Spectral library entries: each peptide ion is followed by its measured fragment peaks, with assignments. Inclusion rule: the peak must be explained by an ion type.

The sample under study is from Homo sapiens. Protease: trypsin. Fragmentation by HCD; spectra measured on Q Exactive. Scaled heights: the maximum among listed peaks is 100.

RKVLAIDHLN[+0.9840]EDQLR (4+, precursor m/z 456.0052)
[
> 775.356/100 (y6+)
> 660.330/62 (y5+)
> 110.071/60 (immonium H)
> 467.284/56 (b8++)
> 416.261/35 (y3+)
> 796.502/33 (b7+)
> 888.440/30 (y7+)
> 175.119/27 (y1+)
> 531.288/26 (y4+)
> 356.277/25 (a3+)
> 662.827/23 (y11++)
> 183.634/23 (b3-H2O++)
> 384.271/23 (b3+)
> 366.177/22 (int IDH)
> 285.203/21 (b2+)
> 253.093/21 (int DH)
> 387.896/18 (b10+++)
> 399.233/17 (y3-NH3+)
> 513.253/16 (y8++)
> 288.203/15 (y2+)
> 758.331/14 (y6-NH3+)
> 570.768/14 (y9++)
> 568.392/10 (b5+)
> 437.214/10 (int AIDH)
> 627.308/10 (y10++)
> 398.755/10 (b7++)
]
Estimated confidence: firm, 99%